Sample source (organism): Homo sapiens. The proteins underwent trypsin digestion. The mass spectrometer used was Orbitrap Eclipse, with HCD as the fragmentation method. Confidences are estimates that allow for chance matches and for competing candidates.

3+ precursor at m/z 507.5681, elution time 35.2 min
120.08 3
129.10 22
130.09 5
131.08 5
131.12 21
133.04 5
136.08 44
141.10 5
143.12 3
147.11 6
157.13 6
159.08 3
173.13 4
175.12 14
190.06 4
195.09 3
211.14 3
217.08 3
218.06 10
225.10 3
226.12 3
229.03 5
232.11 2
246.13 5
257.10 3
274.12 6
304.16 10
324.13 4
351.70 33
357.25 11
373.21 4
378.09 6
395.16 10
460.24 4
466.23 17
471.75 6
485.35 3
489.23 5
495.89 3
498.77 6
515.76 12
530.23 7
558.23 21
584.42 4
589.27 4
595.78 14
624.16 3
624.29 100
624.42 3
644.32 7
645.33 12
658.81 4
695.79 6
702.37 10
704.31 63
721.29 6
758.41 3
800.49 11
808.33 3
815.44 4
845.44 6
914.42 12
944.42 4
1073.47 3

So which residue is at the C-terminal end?
Arginine, written R.

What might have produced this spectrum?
{"LC(+57.02)GC(+57.02)VGGDLREER": "99%"}

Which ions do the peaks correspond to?
* 175.12 = y1
* 304.16 = y2
* 351.70 = y5^2
* 466.23 = y8^2
* 515.76 = y9^2
* 595.78 = y10^2
* 624.29 = y11^2
* 704.31 = y12^2
* 274.12 = b2
* 914.42 = y8-NH3
* 695.79 = y12-NH3^2
* 246.13 = a2
* 190.06 = int. C(+57.02)G-CO
* 218.06 = int. C(+57.02)G
* 378.09 = int. C(+57.02)GC(+57.02)
* 133.04 = imm. C(cam)

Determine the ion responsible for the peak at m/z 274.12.
The peak at m/z 274.12 is b2: the first 2 residues (LC), charge 1+.

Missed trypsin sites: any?
1 missed, following R10.